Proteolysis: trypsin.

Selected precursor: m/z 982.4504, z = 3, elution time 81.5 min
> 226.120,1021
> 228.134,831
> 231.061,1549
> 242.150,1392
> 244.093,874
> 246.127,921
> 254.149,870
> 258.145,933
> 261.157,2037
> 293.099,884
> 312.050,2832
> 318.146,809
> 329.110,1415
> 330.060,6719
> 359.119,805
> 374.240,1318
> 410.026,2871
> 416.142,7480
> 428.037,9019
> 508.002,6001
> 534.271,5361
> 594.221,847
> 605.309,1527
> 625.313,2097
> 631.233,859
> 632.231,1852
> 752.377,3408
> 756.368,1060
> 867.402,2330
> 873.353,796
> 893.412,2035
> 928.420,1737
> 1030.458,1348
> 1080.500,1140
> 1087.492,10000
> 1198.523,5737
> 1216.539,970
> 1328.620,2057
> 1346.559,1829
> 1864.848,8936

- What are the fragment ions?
    1087.492 y9
  416.142 b4
  1198.523 y10-NH3
  534.271 y4
  752.377 y6
  867.402 y7
  1328.620 y11
  261.157 y2
  231.061 b2
  605.309 y5
  242.150 int LQ
  1030.458 y8
  374.240 y3
  258.145 int GIS
  244.093 int DQ
  228.134 int NL
  359.119 b3

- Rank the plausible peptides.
  - DDQGISFTEFSYNLLQGYDFAC(cam)LNK, probability 0.99

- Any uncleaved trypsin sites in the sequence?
  No.